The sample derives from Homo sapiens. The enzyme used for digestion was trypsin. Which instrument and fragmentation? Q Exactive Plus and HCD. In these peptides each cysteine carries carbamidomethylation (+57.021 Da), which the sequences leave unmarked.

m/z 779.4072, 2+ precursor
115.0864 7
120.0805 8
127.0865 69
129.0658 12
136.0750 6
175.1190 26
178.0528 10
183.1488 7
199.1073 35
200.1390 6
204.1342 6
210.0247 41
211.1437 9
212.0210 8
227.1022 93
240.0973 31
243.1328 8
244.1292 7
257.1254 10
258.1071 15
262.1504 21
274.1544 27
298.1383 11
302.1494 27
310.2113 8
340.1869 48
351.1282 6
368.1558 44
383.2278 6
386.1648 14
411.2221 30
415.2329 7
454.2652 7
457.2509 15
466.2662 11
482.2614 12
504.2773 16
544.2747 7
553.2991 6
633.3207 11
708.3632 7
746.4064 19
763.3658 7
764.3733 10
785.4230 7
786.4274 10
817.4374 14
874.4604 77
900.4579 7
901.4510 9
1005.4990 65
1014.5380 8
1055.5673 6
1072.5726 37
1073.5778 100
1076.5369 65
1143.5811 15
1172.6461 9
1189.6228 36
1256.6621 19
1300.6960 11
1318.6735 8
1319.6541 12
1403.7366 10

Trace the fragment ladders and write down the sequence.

Precursor m/z 779.4072, charge 2+, neutral mass 1556.800 Da.

y ions: C-terminus first, starting mass water plus a proton (19.018):
y1 175.1190: +156.1012 = R
y2 262.1504: +87.0314 = S
y4 504.2773: +242.1269 = a gap that could be E + L/I, or K + N
y5 633.3207: +129.0434 = E
y6 746.4064: +113.0857 = L/I
y7 817.4374: +71.0310 = A
y8 874.4604: +57.0230 = G
y9 1005.4990: +131.0386 = M
y10 1076.5369: +71.0379 = A
y11 1189.6228: +113.0859 = L/I
y12 1318.6735: +129.0507 = E
Step from the final y ion to the whole peptide (MH+): 239.13 = a gap, not read here

b series (read from the N-terminus; start 1.007, a proton):
b? 482.2614: +481.2541 = a gap, not read here
b? 553.2991: +71.0377 = A

Combined: <239.13>ELAMGALE<242.1269>SR. These steps give only the mass of each gap. Each L may be isoleucine.

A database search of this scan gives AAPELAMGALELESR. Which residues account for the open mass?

239.13 = AAP (calculated 239.127)
242.1269 = LE (calculated 242.127)
Calculated mass 1556.787 Da; observed 1556.800 Da.

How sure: 0.90
Ion assignments:
115.0864 a2
175.1190 y1
262.1504 y2
298.1383 internal APE
340.1869 internal PEL
411.2221 internal APEL
454.2652 a5
482.2614 b5
504.2773 y4
553.2991 b6
633.3207 y5
708.3632 y13++
746.4064 y6
817.4374 y7
874.4604 y8
1005.4990 y9
1076.5369 y10
1189.6228 y11
1318.6735 y12